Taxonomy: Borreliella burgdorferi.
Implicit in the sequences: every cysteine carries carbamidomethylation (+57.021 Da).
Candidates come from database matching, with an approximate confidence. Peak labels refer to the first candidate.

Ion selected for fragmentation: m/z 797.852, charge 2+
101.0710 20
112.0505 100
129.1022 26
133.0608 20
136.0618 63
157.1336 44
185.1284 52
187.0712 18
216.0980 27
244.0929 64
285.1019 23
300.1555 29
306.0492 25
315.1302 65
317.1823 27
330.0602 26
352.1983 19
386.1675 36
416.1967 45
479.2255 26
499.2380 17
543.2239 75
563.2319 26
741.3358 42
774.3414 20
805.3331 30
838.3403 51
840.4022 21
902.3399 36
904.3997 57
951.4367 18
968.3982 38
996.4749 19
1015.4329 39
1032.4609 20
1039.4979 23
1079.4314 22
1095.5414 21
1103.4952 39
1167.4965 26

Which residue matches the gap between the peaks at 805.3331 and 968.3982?
They sit 163.0651 apart, and that matches tyrosine (Y) (residue mass 163.0633).

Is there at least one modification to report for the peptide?
Yes, oxidation on M10 and oxidation on M12.

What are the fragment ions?
mz,ion
416.20,y3
563.23,y4
805.33,y6
968.40,y7
1167.50,y9
185.13,b2
300.16,b3
352.20,y3-CH4SO
499.24,y4-CH4SO
741.34,y6-CH4SO
904.40,y7-CH4SO
1032.46,y8-CH4SO
1079.43,y8-NH3
1103.50,y9-CH4SO
157.13,a2
315.13,ADQ internal
386.17,ADQA internal
101.07,immonium Q

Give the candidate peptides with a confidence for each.
IADQAQYNQM(+15.99)HM(+15.99)L
Confidence in the match: firm, 99%

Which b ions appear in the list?
b2 and b3.

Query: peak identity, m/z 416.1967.
Identity of m/z 416.1967: y3 - the last 3 residues (HML), charge 1+.

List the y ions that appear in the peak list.
y3, y4, y6, y7 and y9.